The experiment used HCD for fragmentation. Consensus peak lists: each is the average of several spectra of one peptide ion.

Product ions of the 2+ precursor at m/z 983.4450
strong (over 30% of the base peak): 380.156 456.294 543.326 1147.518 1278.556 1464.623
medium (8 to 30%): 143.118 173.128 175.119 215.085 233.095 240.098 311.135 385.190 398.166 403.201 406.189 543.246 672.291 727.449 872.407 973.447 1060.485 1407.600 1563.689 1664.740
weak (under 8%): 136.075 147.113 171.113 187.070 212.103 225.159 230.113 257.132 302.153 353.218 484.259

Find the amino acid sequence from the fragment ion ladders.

Precursor at m/z 983.4450 and 2+, hence neutral mass 1964.875 Da.

y ladder as read from the C-terminus, with water plus a proton (19.018) as the base:
y1 175.119: +156.101 = R
y3 406.189: +231.070 = tentatively C + Q, order unknown
y4 543.246: +137.057 = H
y5 672.291: +129.045 = E
y7 872.407: +200.116 = tentatively L/I + S, or T + V, order unknown
y8 973.447: +101.040 = T
y9 1060.485: +87.038 = S
y10 1147.518: +87.033 = S
y11 1278.556: +131.038 = M
y12 1407.600: +129.044 = E
y13 1464.623: +57.023 = G
y14 1563.689: +99.066 = V
y15 1664.740: +101.051 = T
From the end of the y ladder to the whole peptide (MH+): 301.14 = a gap, not read here

b series, N-terminal residue first, counted from a proton (1.007):
b2 171.113: +170.106 = tentatively A + V, or G + L/I, order unknown
b3 302.153: +131.040 = M
b4 403.201: +101.048 = T

These singly charged ions give only part of the sequence: [170.106]MTVGEMSST[200.116]EH[231.070]R.

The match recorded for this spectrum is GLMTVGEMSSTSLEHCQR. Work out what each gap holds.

GL weighs 170.106, for the gap of 170.106.
SL weighs 200.116, for the gap of 200.116.
CQ weighs 231.068, for the gap of 231.070.
The whole peptide comes to 1964.875 Da, against 1964.875 measured.

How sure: secure
Peak assignments:
y1	175.119
y3	406.189
y4	543.246
y5	672.291
y7	872.407
y8	973.447
y9	1060.485
y10	1147.518
y11	1278.556
y12	1407.600
y13	1464.623
y14	1563.689
y15	1664.740
b2	171.113
b3	302.153
b4	403.201
b4-H2O	385.190
b5-H2O	484.259
a2	143.118
internal-GE	187.070
internal-MT-H2O	215.085
internal-MT	233.095